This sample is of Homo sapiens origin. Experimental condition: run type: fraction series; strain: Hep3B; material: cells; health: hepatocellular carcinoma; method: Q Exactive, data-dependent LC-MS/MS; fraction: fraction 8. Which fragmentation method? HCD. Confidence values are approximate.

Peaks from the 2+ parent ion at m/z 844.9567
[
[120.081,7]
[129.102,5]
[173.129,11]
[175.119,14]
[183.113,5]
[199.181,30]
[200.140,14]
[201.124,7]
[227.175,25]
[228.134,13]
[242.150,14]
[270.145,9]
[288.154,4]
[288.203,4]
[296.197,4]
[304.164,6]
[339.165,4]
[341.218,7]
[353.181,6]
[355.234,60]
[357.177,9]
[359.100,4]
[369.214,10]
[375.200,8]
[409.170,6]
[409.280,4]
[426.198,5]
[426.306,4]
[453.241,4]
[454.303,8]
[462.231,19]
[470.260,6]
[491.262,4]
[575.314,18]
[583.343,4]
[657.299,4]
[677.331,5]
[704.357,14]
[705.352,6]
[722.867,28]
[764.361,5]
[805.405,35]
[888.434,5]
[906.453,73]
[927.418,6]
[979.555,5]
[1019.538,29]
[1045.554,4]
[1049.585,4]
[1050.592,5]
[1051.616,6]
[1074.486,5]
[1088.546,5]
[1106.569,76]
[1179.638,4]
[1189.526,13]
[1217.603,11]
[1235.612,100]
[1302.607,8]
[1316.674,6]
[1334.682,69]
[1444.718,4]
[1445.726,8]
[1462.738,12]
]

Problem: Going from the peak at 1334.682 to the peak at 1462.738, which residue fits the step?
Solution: Subtraction gives 128.056, which matches the residue mass of glutamine (Q) (128.059).

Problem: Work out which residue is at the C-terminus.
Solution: Arginine (R).

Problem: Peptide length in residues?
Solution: Number of residues: 15.

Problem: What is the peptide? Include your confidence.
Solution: LLQVESLTTELSAER - 99%

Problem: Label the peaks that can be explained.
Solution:
y1: 175.119
y2: 304.164
y3: 375.200
y4: 462.231
y5: 575.314
y6: 704.357
y7: 805.405
y8: 906.453
y9: 1019.538
y10: 1106.569
y11: 1235.612
y12: 1334.682
y13: 1462.738
b2: 227.175
b3: 355.234
b4: 454.303
b5: 583.343
y11-H2O: 1217.603
y12-H2O: 1316.674
y13-H2O: 1444.718
y13-NH3: 1445.726
y13-H2O++: 722.867
a2: 199.181
a4: 426.306
int SL-CO: 173.129
int SL-H2O: 183.113
int QV-CO: 200.140
int SL: 201.124
int QV: 228.134
int LQ: 242.150
int QVE-H2O: 339.165
int LQV: 341.218
int QVE: 357.177
int LQVE: 470.260

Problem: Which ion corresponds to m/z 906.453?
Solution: Peak m/z 906.453 -> y8: the last 8 residues (TTELSAER), charge 1+.

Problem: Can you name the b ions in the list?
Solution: b2, b3, b4 and b5.